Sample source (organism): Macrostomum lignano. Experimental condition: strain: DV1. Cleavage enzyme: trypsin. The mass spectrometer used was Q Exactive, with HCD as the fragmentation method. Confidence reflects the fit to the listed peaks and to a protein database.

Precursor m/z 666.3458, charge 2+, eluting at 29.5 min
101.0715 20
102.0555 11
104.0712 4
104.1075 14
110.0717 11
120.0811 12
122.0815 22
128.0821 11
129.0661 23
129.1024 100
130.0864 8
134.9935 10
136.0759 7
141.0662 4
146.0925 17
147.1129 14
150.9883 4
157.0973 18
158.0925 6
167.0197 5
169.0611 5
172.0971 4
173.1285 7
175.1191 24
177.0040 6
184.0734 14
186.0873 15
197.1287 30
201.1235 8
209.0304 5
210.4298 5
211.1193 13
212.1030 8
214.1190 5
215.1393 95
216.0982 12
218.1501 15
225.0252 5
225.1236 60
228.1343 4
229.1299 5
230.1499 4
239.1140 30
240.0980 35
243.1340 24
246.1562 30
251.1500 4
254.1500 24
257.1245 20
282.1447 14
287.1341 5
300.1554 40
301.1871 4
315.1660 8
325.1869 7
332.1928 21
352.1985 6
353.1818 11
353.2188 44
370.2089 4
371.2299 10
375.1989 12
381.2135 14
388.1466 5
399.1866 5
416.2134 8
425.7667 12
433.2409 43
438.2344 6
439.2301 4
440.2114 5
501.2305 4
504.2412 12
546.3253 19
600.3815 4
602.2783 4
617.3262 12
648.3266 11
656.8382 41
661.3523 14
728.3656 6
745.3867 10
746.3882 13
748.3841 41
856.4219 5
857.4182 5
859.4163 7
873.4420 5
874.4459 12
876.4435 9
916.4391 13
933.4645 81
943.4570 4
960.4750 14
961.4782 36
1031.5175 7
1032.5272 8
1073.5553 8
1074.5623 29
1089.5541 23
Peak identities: 147.1129 = y1 +K, 218.1501 = y2 +A, 332.1928 = y3 +N, 433.2409 = y4 +T, 546.3253 = y5 +I, 661.3523 = y6 +D, 748.3841 = y7 +S, 876.4435 = y8 +Q, 933.4645 = y9 +G, 1032.5272 = y10 +V, 1089.5541 = y11 +G, 243.1340 = b2 +EL, 300.1554 = b3 +G, 129.1024 = y1-H2O, 130.0864 = y1-NH3, 201.1235 = y2-NH3, 315.1660 = y3-NH3, 416.2134 = y4-NH3, 859.4163 = y8-NH3, 916.4391 = y9-NH3, 225.1236 = b2-H2O, 282.1447 = b3-H2O, 381.2135 = b4-H2O, 438.2344 = b5-H2O, 102.0555 = a1, 215.1393 = a2, 214.1190 = int. GVG, 287.1341 = int. TNA, 388.1466 = int. GQSD, 101.0715 = imm Q
Top hit: ELGVGQSDITNAK
Assignment confidence: confident
Mods: none; Chemical formula: C55H94N16O22; Precursor mass error: +3.1 ppm; Intensity explained: 47%; Bonds covered: 11 of 12; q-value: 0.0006
Likely co-fragmented peptide: QQLSQQLEEAR, charge 2, m/z 665.34; its peaks: 175.1191 = y1, 246.1562 = y2, 257.1245 = b2, 370.2089 = b3, 375.1989 = y3, 504.2412 = y4, 617.3262 = y5, 745.3867 = y6, 873.4420 = y7, 960.4750 = y8, 1073.5553 = y9